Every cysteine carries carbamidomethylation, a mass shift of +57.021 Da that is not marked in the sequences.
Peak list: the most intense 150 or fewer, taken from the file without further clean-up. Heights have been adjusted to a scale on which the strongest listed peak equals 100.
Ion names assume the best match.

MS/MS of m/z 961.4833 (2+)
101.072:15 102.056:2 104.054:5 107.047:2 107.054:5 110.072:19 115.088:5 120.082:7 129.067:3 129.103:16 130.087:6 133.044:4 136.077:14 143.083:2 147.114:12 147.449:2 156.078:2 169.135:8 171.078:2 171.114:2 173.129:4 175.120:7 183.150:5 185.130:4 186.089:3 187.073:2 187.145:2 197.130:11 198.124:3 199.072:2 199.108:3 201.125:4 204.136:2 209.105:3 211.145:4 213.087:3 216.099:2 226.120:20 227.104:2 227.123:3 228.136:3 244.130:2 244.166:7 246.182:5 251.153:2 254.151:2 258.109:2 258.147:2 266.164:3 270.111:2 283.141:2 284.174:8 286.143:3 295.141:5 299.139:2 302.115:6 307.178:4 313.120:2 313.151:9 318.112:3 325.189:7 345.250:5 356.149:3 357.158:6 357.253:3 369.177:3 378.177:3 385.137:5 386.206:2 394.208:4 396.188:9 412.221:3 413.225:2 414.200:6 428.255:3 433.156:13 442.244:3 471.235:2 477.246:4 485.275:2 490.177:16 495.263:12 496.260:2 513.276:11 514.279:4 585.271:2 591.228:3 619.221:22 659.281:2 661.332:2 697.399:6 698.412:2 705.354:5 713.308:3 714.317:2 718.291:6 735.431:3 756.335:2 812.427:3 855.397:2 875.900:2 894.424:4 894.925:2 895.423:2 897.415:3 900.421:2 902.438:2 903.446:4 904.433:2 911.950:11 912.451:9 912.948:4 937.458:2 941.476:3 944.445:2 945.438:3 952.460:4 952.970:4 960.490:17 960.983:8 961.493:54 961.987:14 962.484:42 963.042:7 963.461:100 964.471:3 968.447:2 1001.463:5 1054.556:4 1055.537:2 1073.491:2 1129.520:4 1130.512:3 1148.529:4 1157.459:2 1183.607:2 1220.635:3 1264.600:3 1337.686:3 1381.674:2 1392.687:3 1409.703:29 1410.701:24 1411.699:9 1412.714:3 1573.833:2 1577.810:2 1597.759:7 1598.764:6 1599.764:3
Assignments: [(147.11, "y1 +K"), (284.17, "y2 +H"), (442.24, "y4 +SA"), (697.40, "y7 +AIA"), (812.43, "y8 +D"), (941.48, "y9 +E"), (1054.56, "y10 +L"), (1183.61, "y11 +E"), (705.35, "y13^2 +PE"), (911.95, "y17^2"), (197.13, "b2 +VP"), (325.19, "b3 +Q"), (412.22, "b4 +S"), (129.10, "y1-H2O"), (130.09, "y1-NH3"), (266.16, "y2-H2O"), (903.45, "y17-NH3^2"), (307.18, "b3-H2O"), (394.21, "b4-H2O"), (495.26, "b5-H2O"), (169.14, "a2"), (171.11, "int TP-CO"), (185.13, "int AI"), (187.07, "int DA"), (198.12, "int PQ-CO"), (199.11, "int TP"), (209.11, "int AH"), (216.10, "int QS"), (226.12, "int PQ"), (227.10, "int PE"), (286.14, "int STP"), (295.14, "int PQS-H2O"), (313.15, "int PQS"), (356.15, "int PEE"), (414.20, "int PQST"), (713.31, "int PEELED"), (101.07, "imm Q"), (102.06, "imm E"), (110.07, "imm H"), (227.12, "int PQ 13C"), (413.23, "b4 13C"), (714.32, "int PEELED 13C"), (912.45, "y17^2 13C"), (912.95, "y17^2 13C2")]
Proposed peptides:
* VPQSTPEELEDAIASAHK, probability 99%
Formula: C82H132N22O31 | Calculated mass: 1920.9429 Da | Precursor error: +4.8 ppm | Matched intensity: 28% | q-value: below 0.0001 | Protein: methylmalonate-semialdehyde dehydrogenase (CoA acylating) (ALD6, A0A1D8PM94) | Position in protein: 71-88 | Organism: Candida albicans | Order not fixed by the main ion series: P6-E7, A12-A14, S15-A16

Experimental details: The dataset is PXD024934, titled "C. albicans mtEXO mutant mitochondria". Taxon: Candida albicans. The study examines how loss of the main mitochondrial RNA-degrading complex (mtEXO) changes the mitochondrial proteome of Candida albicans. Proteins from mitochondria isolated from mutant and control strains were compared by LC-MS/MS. Recorded for this sample: material: isolated mitochondria; extract: FASP trypsin digest. enzyme=trypsin. Fragmentation by HCD; spectra measured on LTQ Orbitrap Elite.